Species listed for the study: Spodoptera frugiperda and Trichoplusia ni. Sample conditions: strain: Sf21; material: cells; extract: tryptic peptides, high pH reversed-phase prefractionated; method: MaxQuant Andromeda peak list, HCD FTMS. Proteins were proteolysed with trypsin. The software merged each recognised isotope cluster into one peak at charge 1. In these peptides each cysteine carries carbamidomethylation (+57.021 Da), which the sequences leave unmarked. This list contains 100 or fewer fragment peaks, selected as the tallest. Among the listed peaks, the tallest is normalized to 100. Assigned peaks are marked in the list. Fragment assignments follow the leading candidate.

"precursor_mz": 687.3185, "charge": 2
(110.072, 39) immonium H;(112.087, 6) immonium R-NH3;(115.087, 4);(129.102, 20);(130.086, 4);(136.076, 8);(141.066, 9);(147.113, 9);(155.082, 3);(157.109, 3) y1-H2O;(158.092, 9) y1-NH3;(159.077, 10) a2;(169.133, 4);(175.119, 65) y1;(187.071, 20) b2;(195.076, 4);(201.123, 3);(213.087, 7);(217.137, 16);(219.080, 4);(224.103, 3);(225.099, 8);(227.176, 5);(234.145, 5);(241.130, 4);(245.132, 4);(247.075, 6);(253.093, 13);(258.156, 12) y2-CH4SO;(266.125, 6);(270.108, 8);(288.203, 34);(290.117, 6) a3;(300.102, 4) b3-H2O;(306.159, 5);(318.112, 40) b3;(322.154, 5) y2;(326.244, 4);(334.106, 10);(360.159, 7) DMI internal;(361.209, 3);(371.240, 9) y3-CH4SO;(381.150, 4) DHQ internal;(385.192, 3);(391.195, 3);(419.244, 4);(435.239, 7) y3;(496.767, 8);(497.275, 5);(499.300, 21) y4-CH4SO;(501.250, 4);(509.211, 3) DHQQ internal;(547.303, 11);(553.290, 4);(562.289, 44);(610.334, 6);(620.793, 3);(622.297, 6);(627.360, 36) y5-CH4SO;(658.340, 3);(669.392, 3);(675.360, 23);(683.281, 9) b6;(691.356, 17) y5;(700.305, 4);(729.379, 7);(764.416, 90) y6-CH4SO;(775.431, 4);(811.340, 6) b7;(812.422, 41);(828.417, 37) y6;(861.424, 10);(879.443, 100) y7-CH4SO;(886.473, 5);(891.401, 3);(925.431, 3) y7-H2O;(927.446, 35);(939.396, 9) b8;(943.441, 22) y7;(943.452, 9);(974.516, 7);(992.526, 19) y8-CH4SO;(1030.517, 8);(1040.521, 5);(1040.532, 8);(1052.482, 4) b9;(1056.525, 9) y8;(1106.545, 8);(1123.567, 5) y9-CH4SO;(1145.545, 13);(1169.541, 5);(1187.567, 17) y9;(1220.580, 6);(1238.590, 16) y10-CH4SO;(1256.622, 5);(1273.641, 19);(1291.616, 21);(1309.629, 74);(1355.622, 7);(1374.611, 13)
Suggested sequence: ADMIDHQQLM[Oxidation]R
Est. probability: 99%
Modifications: oxidation on M10
Calculated mass: 1372.6228 Da
Backbone bonds with an ion: 9 of 10
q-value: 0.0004
Precursor neutral mass: 1372.622 Da